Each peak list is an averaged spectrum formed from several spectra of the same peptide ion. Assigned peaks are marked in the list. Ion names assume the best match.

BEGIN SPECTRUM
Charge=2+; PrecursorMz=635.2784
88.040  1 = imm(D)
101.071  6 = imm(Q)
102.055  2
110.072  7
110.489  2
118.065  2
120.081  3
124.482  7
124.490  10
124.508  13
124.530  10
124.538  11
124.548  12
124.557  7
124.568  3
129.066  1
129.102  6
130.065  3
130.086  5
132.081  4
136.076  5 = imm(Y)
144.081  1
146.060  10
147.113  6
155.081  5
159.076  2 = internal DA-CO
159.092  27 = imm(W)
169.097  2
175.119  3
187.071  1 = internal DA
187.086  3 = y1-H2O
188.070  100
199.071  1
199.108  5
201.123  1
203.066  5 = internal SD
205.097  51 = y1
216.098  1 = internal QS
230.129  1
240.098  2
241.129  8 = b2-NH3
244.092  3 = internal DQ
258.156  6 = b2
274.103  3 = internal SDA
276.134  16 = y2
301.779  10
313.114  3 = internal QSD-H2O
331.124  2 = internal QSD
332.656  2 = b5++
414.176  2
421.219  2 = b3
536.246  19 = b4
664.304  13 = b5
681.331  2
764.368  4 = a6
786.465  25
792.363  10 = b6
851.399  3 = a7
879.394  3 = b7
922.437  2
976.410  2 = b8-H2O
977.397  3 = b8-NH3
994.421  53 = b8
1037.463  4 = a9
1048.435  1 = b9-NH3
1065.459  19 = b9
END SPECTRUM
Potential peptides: {"TRYDQQSDAW": "confident"}
Formula: C54H76N16O20; Intensity explained: 50%; Cleavages seen: 8 of 9; Protein match: Uncharacterized protein YebV (yebV, P64503); Location: 64-73; Taxon: Escherichia coli

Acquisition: Biological source: Escherichia coli. Ion dissociation was performed by HCD.